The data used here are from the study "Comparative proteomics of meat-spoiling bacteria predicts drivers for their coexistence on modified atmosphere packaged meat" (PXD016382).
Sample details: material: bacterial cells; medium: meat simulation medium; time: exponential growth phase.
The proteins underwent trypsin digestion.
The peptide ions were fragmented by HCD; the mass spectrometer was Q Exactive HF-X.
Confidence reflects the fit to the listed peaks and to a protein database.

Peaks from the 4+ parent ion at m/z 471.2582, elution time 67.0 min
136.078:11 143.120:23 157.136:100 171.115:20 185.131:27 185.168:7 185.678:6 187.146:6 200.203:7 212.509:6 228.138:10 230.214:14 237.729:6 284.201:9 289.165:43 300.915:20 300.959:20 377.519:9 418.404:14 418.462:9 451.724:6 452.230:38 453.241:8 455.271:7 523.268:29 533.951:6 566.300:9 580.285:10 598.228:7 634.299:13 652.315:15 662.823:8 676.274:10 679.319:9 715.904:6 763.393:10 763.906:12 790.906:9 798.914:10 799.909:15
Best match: AIVAGLNLPMLIEAYGGR with an aluminium ion in place of three protons (+23.958 Da); the site is not settled [40%]; else anything else [60%]
Measured neutral mass: 1881.004 Da
Marked peaks: a2 (157.136), y3 (289.165), y4 (452.230), y5 (523.268), b2 (185.131), internal VA-CO (143.120), internal VA (171.115), y15(2+) (799.909), imm Y (136.078), y6 (676.274), internal LN (228.138), y15-H2O(2+) (790.906), b3 (284.201), internal LPML (455.271), y8(2+) (451.724)